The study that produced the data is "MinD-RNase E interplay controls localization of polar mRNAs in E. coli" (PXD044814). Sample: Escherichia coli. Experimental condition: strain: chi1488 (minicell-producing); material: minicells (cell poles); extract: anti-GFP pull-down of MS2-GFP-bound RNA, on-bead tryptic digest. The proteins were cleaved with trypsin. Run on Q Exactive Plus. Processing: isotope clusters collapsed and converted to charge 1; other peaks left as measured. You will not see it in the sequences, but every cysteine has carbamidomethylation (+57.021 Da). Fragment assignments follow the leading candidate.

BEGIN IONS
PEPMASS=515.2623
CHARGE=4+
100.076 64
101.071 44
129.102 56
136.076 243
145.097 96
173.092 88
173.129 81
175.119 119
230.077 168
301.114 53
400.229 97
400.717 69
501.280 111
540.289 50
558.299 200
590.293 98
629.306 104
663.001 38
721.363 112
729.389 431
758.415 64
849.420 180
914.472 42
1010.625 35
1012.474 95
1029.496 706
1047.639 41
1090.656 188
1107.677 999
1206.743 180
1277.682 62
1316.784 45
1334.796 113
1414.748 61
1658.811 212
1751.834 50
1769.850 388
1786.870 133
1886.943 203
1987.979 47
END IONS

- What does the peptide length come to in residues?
  It contains 18 residues.

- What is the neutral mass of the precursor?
  It is 2057.020 Da, since (m/z − 1.00728) × 4 gives that value.

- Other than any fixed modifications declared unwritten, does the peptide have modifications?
  None.

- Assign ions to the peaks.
  175.12: y1; 400.23: y3; 501.28: y4; 758.42: y6; 1277.68: y11; 1414.75: y12; 1786.87: y15; 663.00: y17+++; 173.09: b2; 1658.81: b15; 1769.85: y15-NH3; 145.10: a2; 101.07: imm. Q

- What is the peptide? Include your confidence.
  ATVQDEHGTFTLEKTPQR [very strong]

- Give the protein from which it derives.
  Fe(3+) dicitrate-binding periplasmic protein FecB (fecB, P15028), residues 22 to 39.

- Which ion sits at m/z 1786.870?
  m/z 1786.870 = y15; the last 15 residues (QDEHGTFTLEKTPQR), charge 1+.

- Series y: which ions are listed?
  y1, y3, y4, y6, y11, y12, y15 and y17.

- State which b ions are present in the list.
  b2 and b15.